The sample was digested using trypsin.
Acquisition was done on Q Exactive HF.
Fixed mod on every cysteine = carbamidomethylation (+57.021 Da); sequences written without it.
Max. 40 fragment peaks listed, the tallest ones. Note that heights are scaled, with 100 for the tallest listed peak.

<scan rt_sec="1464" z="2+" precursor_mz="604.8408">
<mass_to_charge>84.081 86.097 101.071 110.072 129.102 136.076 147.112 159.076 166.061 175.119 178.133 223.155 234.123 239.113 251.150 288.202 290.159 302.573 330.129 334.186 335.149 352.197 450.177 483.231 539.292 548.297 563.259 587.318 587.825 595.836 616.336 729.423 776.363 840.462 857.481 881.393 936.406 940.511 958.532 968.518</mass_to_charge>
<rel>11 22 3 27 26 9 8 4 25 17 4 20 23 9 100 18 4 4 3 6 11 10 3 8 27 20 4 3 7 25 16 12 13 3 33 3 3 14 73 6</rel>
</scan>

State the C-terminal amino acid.
That is arginine (R).

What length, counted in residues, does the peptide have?
It has 10 residues.

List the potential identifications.
LHTQLAQEIR, 99%

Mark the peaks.
175.119,y1
288.202,y2
616.336,y5
729.423,y6
857.481,y7
958.532,y8
548.297,y9++
251.150,b2
352.197,b3
840.462,y7-NH3
940.511,y8-H2O
539.292,y9-H2O++
334.186,b3-H2O
223.155,a2
595.836,precursor-H2O++
239.113,int HT
86.097,imm L/I
101.071,imm Q
110.072,imm H

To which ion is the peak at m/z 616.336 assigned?
Ion: y5. m/z: 616.336. Corresponds to the last 5 residues (AQEIR), charge 1+.

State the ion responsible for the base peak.
Peak at m/z 251.150, assigned b2: the first 2 residues (LH), charge 1+.